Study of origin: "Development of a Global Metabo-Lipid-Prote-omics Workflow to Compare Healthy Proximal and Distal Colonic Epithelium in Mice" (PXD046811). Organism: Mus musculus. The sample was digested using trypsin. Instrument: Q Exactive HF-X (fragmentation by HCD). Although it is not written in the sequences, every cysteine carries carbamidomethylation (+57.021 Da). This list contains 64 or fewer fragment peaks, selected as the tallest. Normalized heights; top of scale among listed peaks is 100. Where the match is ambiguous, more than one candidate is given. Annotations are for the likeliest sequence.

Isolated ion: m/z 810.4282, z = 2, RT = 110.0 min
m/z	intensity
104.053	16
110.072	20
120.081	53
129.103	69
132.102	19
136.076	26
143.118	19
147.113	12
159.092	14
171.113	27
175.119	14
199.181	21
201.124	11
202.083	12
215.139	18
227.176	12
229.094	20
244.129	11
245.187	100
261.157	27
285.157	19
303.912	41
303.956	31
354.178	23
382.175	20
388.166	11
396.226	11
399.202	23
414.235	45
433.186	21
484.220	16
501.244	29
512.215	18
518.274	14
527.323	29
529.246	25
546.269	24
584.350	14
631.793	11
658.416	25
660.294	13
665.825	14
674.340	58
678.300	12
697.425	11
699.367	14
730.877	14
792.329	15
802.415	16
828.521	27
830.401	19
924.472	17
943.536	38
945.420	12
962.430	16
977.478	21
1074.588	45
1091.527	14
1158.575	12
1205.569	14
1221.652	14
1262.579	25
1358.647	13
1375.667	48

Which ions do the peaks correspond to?
132.102 -> y1 +L; 245.187 -> y2 +I; 658.416 -> y6; 828.521 -> y8 +GL; 943.536 -> y9 +D; 1074.588 -> y10 +M; 1221.652 -> y11 +F; 171.113 -> b2 +IG; 285.157 -> b3 +N; 399.202 -> b4 +N; 546.269 -> b5 +F; 792.329 -> b7 +MD; 962.430 -> b9 +GL; 1205.569 -> b11 +KD; 1262.579 -> b12 +G; 631.793 -> b12^2+; 1375.667 -> b13 +I; 227.176 -> y2-H2O; 382.175 -> b4-NH3; 529.246 -> b5-NH3; 660.294 -> b6-NH3; 945.420 -> b9-NH3; 1358.647 -> b13-NH3; 143.118 -> a2; 518.274 -> a5; 229.094 -> NN internal; 244.129 -> KD internal; 414.235 -> DGLK internal; 433.186 -> GNNF internal; 104.053 -> imm M; 120.081 -> imm F

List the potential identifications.
IGNNFMDGLKDGIIL, 99%

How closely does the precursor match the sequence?
We calculate m/z 810.4267, so the error is +1.8 ppm.

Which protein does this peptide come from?
Calponin-1 (Cnn1, Q08091), residues 46 to 60.

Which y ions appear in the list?
y1, y2, y6, y8, y9, y10 and y11.

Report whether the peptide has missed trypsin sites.
Yes, 1: after K10.